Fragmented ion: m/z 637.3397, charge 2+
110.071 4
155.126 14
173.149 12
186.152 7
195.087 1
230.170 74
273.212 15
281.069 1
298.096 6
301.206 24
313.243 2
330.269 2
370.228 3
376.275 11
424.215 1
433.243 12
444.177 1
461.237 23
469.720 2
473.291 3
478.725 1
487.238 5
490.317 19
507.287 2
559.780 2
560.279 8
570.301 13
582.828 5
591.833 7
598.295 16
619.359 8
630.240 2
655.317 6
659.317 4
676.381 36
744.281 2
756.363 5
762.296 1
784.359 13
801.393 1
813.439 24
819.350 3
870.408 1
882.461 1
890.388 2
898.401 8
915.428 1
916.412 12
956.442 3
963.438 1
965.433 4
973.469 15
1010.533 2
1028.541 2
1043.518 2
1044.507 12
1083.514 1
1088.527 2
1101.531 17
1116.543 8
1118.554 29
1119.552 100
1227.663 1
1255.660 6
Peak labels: 376.275 (y1+), 490.317 (y2+), 619.359 (y3+), 676.381 (y4+), 813.439 (y5+), 973.469 (y6+), 487.238 (y6++), 301.206 (b1+), 461.237 (b2+), 598.295 (b3+), 655.317 (b4+), 784.359 (b5+), 898.401 (b6+), 473.291 (y2-NH3+), 956.442 (y6-NH3+), 478.725 (y6-NH3++), 273.212 (a1+), 433.243 (a2+), 570.301 (a3+), 756.363 (a5+), 870.408 (a6+), 195.087 (int(HG)), 298.096 (int(C[Carbamidomethyl]H)), 110.071 (immonium H), 230.170 (cleaved tag)
Putative peptide: [TMT6plex]-AC[Carbamidomethyl]HGENK[TMT6plex]
Match probability: 0.99
Theoretical neutral mass: 1272.6651 Da | Error: -0.2 ppm | Cleavages seen: 6 of 6 | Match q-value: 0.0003 | Observed mass: 1272.665 Da | Order taken from the database: none

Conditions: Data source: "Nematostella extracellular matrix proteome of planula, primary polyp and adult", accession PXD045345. Sample: Nematostella vectensis. The sample: material: decellularized mesoglea (extracellular matrix). The proteins were cleaved with trypsin. The instrument was Q Exactive.